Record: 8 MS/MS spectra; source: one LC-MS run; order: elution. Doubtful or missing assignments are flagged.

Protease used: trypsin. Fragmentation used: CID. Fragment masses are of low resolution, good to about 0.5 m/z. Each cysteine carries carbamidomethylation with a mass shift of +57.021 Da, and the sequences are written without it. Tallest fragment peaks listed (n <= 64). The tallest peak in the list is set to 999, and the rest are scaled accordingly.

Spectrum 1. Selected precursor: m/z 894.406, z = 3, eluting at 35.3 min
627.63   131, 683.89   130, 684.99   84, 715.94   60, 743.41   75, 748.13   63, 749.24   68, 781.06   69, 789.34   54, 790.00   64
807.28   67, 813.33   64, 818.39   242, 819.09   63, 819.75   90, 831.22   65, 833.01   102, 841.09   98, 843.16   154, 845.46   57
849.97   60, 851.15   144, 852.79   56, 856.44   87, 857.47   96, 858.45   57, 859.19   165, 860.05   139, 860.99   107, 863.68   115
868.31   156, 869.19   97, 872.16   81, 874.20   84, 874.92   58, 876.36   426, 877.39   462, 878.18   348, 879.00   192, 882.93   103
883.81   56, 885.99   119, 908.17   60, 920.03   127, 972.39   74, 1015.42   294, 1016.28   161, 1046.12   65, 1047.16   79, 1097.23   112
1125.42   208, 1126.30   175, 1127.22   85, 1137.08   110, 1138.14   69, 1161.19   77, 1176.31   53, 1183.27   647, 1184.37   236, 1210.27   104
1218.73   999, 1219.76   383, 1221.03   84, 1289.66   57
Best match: NMADGYSQISESGSPDKAPASEQPSK
Chance of being right: 99%
Alternatives: n/a
Theoretical neutral mass: 2680.1923 Da
Ion assignments:
m/z 743.41: y15 2+
m/z 908.17: y18 2+
m/z 920.03: b18 2+
m/z 1015.42: y20 2+
m/z 1097.23: y21 2+
m/z 1125.42: y22 2+
m/z 1176.31: b23 2+
m/z 1183.27: y23 2+
m/z 1218.73: y24 2+

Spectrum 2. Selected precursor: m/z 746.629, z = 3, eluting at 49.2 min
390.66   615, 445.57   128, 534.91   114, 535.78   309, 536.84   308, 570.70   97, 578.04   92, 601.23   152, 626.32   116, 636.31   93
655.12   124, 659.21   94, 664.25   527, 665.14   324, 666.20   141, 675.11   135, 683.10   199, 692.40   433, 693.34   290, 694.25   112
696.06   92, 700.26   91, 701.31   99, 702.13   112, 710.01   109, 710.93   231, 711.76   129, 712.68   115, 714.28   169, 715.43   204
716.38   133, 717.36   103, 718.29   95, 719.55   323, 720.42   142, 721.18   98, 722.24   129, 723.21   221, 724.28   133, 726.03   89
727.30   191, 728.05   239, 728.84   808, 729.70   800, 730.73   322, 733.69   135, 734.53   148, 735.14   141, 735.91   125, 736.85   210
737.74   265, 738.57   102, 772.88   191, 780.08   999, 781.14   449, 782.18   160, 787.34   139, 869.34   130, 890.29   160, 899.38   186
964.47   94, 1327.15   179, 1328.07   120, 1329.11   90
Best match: MYGGGAGAGMNMGGDMPGGDYSGK
Chance of being right: 90%
Alternatives: n/a
Theoretical neutral mass: 2236.8646 Da
Ion assignments:
m/z 390.66: y8 2+
m/z 570.70: y12 2+
m/z 578.04: b13 2+
m/z 636.31: y13 2+
m/z 664.25: b15 2+
m/z 683.10: y7
m/z 722.24: b9
m/z 780.08: y8
m/z 781.14: y8 isotope
m/z 787.34: y16 2+
m/z 1327.15: b15
m/z 1328.07: b15 isotope

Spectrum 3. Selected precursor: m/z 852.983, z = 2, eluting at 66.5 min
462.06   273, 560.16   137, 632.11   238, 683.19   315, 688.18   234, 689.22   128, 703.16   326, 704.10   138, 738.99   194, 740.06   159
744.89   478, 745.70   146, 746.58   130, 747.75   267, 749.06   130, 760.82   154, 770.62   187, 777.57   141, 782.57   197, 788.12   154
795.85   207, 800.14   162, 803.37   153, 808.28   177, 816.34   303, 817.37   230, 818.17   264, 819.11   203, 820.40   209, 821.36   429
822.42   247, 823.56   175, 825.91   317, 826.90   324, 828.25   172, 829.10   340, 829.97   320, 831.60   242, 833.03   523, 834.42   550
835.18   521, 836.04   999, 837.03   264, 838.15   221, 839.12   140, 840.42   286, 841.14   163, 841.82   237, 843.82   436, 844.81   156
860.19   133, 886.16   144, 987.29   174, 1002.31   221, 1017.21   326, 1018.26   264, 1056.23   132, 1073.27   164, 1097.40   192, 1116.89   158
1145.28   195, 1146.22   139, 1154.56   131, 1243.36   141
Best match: LAYVLQGTGVAGIEVSK
Chance of being right: 90%
Alternatives: n/a
Theoretical neutral mass: 1703.9458 Da
Ion assignments:
m/z 462.06: y4
m/z 560.16: b5
m/z 632.11: y6
m/z 688.18: b6
m/z 689.22: b6 isotope
m/z 703.16: y7
m/z 704.10: y7 isotope
m/z 760.82: y15 2+
m/z 828.25: b8-H2O
m/z 843.82: precursor-H2O 2+
m/z 1002.31: b10
m/z 1017.21: y11
m/z 1018.26: y11 isotope
m/z 1073.27: b11
m/z 1145.28: y12
m/z 1146.22: y12 isotope
m/z 1243.36: b13

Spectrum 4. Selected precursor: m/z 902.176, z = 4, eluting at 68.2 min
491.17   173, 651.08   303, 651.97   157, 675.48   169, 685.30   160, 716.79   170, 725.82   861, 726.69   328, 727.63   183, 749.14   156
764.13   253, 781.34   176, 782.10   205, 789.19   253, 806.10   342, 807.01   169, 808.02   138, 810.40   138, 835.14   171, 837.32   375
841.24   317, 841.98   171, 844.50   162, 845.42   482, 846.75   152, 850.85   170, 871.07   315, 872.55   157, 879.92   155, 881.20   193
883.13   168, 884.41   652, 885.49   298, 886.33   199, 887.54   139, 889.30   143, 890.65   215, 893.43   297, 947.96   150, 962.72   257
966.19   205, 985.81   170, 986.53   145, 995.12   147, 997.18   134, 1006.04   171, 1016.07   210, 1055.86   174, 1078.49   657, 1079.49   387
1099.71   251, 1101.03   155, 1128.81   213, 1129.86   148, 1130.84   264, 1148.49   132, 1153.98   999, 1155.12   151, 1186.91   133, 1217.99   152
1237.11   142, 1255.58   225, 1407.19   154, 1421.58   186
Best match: FLDNSLSEMAQIGKPNPSPEPQETCAICCLAK
Chance of being right: 90%
Alternatives: n/a
Theoretical neutral mass: 3604.6670 Da
Ion assignments:
m/z 491.17: y4
m/z 651.08: y5
m/z 651.97: y5 isotope
m/z 725.82: y12 2+
m/z 889.30: b8-NH3
m/z 1078.49: b20 2+
m/z 1153.98: y31 3+
m/z 1255.58: b23 2+
m/z 1421.58: b26 2+

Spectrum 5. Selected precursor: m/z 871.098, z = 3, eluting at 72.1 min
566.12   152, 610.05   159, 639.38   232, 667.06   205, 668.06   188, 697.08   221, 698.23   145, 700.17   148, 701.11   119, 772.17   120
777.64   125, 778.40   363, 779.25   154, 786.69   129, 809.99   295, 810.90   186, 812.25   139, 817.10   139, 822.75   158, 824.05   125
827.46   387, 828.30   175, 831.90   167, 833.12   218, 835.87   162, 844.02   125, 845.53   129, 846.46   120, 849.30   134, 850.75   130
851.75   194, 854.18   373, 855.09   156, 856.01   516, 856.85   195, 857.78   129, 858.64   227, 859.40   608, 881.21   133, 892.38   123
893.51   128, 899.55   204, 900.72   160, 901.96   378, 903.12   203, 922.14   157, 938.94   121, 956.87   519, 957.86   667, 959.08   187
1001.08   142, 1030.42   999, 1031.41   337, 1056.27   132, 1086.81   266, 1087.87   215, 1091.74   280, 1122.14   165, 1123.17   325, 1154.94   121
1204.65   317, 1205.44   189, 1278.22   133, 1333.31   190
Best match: M(+15.99)TGADGGLAVNQFPLNQAISSYGVGK
Chance of being right: 60%
Alternatives: n/a
Ion assignments:
m/z 610.05: y6
m/z 667.06: y13 2+
m/z 697.08: y7
m/z 809.99: y8
m/z 810.90: y8 isotope
m/z 881.21: y9
m/z 957.86: b19 2+
m/z 1123.17: y11
m/z 1154.94: b23 2+
m/z 1204.65: b24 2+
m/z 1278.22: b13
m/z 1333.31: y13

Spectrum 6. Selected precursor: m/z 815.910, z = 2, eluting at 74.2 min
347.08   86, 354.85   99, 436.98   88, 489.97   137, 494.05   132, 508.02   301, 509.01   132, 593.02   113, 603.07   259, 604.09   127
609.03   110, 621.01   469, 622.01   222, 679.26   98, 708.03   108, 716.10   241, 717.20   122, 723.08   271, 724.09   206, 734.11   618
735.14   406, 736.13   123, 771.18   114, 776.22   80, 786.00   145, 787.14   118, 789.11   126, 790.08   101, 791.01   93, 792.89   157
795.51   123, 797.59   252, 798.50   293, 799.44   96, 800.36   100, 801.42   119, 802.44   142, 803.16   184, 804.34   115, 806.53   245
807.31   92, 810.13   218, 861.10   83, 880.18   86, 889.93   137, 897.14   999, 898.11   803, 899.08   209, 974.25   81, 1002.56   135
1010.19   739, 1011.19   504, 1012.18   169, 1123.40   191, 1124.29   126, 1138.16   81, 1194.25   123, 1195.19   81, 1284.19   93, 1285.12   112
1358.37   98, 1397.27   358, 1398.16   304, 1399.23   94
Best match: SWYAIISSNDFISK
Chance of being right: 99%
Alternatives: n/a
Theoretical neutral mass: 1629.8039 Da
Ion assignments:
m/z 347.08: y3
m/z 436.98: b3
m/z 489.97: b4-H2O
m/z 494.05: y4
m/z 508.02: b4
m/z 509.01: b4 isotope
m/z 593.02: a5
m/z 603.07: b5-H2O
m/z 604.09: b5-H2O isotope
m/z 609.03: y5
m/z 621.01: b5
m/z 622.01: b5 isotope
m/z 679.26: y12 2+
m/z 716.10: b6-H2O
m/z 717.20: b6-H2O isotope
m/z 723.08: y6
m/z 734.11: b6
m/z 803.16: b7-H2O
m/z 804.34: b7-H2O isotope
m/z 806.53: precursor-H2O 2+
m/z 810.13: y7
m/z 880.18: y8-NH3 or a8
m/z 897.14: y8
m/z 1010.19: y9
m/z 1011.19: y9 isotope
m/z 1123.40: y10
m/z 1124.29: y10 isotope
m/z 1194.25: y11
m/z 1195.19: y11 isotope

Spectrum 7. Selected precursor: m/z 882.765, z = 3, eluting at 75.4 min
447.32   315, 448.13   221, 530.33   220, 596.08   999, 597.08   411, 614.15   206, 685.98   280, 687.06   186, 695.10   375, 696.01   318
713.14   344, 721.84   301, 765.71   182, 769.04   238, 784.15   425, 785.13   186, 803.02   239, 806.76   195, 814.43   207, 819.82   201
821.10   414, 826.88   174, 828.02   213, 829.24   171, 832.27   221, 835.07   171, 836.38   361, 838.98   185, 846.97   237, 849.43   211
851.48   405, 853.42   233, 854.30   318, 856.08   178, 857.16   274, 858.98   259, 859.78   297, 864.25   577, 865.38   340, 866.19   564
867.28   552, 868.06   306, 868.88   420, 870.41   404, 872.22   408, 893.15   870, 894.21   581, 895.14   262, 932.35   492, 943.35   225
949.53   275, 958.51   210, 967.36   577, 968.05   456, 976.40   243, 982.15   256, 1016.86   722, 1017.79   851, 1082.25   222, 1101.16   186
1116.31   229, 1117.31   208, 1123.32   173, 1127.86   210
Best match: TSLVNVVATGGYSEDM(+15.99)IPTVGFNMK
Chance of being right: 90%
Alternatives: n/a
Theoretical neutral mass: 2645.2717 Da
Ion assignments:
m/z 596.08: y5
m/z 597.08: y5 isotope
m/z 614.15: b6
m/z 695.10: y6
m/z 713.14: b7
m/z 784.15: b8
m/z 785.13: b8 isotope
m/z 821.10: b16 2+
m/z 893.15: y8
m/z 894.21: y8 isotope
m/z 967.36: y18 2+
m/z 976.40: b19 2+
m/z 1016.86: y19 2+
m/z 1123.32: y21 2+
m/z 1127.86: b22 2+

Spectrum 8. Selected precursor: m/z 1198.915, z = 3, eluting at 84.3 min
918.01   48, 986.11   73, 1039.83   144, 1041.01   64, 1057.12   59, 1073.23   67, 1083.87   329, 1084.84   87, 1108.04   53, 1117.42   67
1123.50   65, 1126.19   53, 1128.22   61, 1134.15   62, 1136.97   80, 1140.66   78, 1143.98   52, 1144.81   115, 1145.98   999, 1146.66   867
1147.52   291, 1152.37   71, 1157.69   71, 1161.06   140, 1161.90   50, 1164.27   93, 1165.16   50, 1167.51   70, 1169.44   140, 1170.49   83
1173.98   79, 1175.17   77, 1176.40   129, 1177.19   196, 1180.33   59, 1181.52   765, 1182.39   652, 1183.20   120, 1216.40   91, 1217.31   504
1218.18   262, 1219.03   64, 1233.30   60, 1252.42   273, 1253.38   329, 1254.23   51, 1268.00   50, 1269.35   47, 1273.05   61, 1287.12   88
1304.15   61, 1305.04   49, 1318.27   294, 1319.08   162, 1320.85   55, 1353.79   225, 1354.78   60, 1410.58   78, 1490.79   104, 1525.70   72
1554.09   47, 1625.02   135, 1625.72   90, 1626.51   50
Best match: SASTPTACLAMAAAPDNVNSVLNVIANMQQQNHR
Chance of being right: 90%
Alternatives: n/a
Theoretical neutral mass: 3593.7137 Da
Ion assignments:
m/z 1083.87: y30 3+
m/z 1145.98: y20 2+
m/z 1181.52: y21 2+
m/z 1217.31: y22 2+
m/z 1318.27: y24 2+
m/z 1353.79: y25 2+
m/z 1525.70: y28 2+
m/z 1625.02: y30 2+